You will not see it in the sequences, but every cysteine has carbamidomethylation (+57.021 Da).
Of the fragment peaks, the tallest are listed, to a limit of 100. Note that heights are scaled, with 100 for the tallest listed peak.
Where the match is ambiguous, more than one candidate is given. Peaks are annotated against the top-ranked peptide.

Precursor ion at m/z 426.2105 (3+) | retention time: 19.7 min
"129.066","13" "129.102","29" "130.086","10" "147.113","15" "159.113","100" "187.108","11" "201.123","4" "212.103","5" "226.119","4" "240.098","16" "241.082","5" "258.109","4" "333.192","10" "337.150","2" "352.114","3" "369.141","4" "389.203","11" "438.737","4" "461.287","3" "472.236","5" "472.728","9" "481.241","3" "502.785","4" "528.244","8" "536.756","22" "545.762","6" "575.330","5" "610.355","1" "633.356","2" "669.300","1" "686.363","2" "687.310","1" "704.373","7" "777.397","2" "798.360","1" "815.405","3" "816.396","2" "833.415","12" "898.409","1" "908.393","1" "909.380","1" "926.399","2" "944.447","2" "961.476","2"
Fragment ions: 147.113 (y1); 333.192 (y2); 461.287 (y3); 575.330 (y4); 704.373 (y5); 833.415 (y6); 961.476 (y7); 481.241 (y7(2+)); 545.762 (y8(2+)); 187.108 (b2); 129.102 (y1-18); 130.086 (y1-17); 686.363 (y5-18); 815.405 (y6-18); 816.396 (y6-17); 472.236 (y7-18(2+)); 536.756 (y8-18(2+)); 159.113 (a2); 240.098 (internal EQ-18); 258.109 (internal EQ)
Sequence: SVEQEENKWK, 0.99
Modified residues: none
Calculated monoisotopic mass: 1275.6095 Da
Error: +0.1 ppm
Matched intensity: 74%
Bond coverage: 8 of 9
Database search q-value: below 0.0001
Source protein: Kinectin (KTN1, Q86UP2)
Location: 1156-1165
Protein's organism: Homo sapiens
Order not shown by the fragments: S1-V2

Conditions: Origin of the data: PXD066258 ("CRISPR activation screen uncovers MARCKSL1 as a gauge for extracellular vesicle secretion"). Sample source (organism): Homo sapiens. The digesting enzyme was trypsin. The data were collected using HCD fragmentation.